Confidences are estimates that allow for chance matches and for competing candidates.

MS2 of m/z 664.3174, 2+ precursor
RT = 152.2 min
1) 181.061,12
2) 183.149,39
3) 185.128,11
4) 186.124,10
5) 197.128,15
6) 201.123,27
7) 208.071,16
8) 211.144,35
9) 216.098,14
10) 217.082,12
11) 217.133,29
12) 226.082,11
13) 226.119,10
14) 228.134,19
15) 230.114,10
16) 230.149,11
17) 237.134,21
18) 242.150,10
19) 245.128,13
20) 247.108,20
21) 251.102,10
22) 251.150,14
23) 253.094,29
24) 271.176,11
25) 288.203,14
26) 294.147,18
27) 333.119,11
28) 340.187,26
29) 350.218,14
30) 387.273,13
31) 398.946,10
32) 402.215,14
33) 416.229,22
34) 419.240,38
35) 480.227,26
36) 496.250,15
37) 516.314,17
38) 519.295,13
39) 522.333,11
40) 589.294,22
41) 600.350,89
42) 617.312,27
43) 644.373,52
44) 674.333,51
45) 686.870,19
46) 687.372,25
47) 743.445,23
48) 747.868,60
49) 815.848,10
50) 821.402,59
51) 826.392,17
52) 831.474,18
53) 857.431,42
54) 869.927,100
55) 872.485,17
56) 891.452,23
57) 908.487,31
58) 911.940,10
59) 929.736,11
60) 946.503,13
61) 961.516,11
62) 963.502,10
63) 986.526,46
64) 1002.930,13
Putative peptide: (-17.03)-QNPDDVKEMLR - high, 85%; or other - very low, 15%
PTMs: cyclisation to pyroglutamate on the N-terminus
Elemental formula: C55H90N16O20S
Error: -2.7 ppm
Bond coverage: 3 of 10
Protein match: Serine--tRNA ligase (serS, Q8KES6)
Residues: 9-19
Species: Chlorobaculum tepidum
Measured neutral mass: 1326.620 Da
Labelled peaks:
- y3+, 419.240
- b2-H2O+, 208.071
- y2+, 288.203
- y3-NH3+, 402.215
- y2-NH3+, 271.176
- b2+, 226.082

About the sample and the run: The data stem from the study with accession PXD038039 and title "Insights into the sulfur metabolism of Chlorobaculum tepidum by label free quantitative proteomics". Source organism: Chlorobaculum tepidum TLS. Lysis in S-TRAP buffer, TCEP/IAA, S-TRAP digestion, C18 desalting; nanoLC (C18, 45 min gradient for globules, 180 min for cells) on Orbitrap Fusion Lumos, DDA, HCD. Experimental condition: material: whole cell lysate; time: 20 hours post incubation. Digestion: trypsin. Peptide fragmentation: HCD.